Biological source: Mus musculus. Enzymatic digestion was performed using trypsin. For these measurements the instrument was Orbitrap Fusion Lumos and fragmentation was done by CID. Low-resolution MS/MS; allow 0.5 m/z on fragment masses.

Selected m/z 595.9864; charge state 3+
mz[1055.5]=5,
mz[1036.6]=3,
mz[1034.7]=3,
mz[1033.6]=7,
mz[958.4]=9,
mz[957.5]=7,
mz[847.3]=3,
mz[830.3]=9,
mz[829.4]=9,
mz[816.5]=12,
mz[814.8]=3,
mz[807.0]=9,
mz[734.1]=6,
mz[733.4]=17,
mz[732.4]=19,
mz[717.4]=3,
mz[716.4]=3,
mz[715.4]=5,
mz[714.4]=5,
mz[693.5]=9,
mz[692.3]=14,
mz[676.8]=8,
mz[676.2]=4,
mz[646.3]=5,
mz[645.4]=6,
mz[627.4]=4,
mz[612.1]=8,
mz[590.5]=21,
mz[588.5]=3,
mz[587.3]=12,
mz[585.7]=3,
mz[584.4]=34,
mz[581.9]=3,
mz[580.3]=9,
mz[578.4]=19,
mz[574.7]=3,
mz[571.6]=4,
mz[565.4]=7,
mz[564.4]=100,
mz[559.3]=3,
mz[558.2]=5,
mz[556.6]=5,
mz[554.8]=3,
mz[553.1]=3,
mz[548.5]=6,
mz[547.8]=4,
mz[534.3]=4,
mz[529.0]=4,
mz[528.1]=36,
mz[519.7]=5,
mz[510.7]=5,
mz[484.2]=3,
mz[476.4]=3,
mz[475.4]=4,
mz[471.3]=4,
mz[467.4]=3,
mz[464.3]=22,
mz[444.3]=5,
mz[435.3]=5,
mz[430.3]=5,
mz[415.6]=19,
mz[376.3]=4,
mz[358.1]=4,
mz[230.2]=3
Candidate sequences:
1. [TMT6plex]-SLQSSPQHQELFR (99%)
Modified residues: a TMT 6/10/11-plex tag on the N-terminus; Formula: C75[13C]4H125N22[15N]O24; Calculated mass: 1784.9372 Da; Error: +0.1 ppm; Cleavages seen: 6 of 12; Protein: Very long-chain specific acyl-CoA dehydrogenase, mitochondrial (Acadvl, P50544); Taxon: Mus musculus; Observed mass: 1784.937 Da; Termini: one end was not made by the enzyme; Residues whose order the peaks leave open: S1-L2, Q3-S4, P6-H8, L11-R13
Peak labels:
415.6  y6^2 or b6^2
430.3  b2
435.3  y3
528.1  y8^2
547.8  b8^2
564.4  y4
565.4  y4+i
612.1  b9^2
627.4  b4-H2O
645.4  b4
692.3  y5
714.4  b5-H2O
732.4  b5
829.4  y6 or b6